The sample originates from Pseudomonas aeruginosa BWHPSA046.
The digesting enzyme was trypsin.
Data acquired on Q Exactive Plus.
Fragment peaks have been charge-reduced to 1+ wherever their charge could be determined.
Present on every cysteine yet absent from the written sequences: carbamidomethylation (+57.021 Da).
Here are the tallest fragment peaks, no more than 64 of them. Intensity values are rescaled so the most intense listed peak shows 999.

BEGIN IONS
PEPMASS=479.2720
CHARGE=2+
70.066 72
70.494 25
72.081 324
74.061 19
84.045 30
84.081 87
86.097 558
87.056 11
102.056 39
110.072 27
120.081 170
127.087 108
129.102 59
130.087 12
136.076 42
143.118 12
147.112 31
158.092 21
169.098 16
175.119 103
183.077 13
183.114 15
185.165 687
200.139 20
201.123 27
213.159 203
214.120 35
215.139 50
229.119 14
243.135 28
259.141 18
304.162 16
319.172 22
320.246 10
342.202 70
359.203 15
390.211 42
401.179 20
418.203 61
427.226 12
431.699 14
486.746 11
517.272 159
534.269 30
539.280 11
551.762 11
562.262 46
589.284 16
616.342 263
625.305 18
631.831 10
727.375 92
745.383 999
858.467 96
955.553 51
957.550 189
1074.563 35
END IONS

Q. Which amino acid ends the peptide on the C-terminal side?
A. The residue is arginine (R).

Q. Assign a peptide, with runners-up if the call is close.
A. {"VIEVVNER": "secure"}

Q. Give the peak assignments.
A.
175.12	y1
304.16	y2
418.20	y3
517.27	y4
259.14	y4^2+
616.34	y5
745.38	y6
858.47	y7
213.16	b2
342.20	b3
158.09	y1-NH3
401.18	y3-NH3
727.38	y6-H2O
185.17	a2
201.12	int EV-CO
214.12	int VN
215.14	int IE-CO
229.12	int EV
243.14	int IE
72.08	immonium V
84.05	immonium E-H2O
86.10	immonium L/I
87.06	immonium N
102.06	immonium E

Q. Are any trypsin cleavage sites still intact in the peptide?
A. No.

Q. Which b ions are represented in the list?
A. b2 and b3.

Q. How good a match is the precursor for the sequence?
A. Theoretical m/z = 479.2718, thus error = +0.4 ppm.

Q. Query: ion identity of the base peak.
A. m/z 745.383 represents y6, namely the last 6 residues (EVVNER), charge 1+.